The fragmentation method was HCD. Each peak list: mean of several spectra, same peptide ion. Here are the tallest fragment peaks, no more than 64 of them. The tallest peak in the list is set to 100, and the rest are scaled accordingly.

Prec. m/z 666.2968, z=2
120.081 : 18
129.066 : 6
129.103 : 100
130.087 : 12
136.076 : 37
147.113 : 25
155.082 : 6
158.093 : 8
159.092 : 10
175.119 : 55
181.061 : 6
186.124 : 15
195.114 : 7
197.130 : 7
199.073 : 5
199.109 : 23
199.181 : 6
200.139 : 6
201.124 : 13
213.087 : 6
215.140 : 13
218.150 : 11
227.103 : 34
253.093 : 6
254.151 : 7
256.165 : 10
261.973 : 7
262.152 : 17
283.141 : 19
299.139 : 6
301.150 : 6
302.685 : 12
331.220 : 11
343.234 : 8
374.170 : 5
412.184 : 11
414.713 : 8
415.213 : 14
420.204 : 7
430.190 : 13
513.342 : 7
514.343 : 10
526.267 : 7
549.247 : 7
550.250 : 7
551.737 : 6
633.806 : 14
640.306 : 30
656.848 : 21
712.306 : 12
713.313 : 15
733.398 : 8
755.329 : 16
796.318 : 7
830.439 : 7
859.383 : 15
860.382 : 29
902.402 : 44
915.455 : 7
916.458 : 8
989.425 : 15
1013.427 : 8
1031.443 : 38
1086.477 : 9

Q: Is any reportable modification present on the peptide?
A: Nope.

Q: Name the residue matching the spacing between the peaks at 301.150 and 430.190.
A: It works out to 129.040, which fits glutamate (E) (residue mass 129.043).

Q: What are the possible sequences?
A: {"DGKEFDNSYTR": "99%"}

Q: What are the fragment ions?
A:
175.119  y_1+
526.267  y_4+
640.306  y_5+
755.329  y_6+
902.402  y_7+
1031.443  y_8+
301.150  b_3+
430.190  b_4+
158.093  y_1-NH3+
1013.427  y_8-H2O+
283.141  b_3-H2O+
412.184  b_4-H2O+
120.081  imm. F
136.076  imm. Y

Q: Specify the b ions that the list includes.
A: b3 and b4.

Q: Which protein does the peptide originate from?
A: FKBP-type peptidyl-prolyl cis-trans isomerase FkpA (fkpA, P45523), residues 177 to 187.

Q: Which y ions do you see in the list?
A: y1, y4, y5, y6, y7 and y8.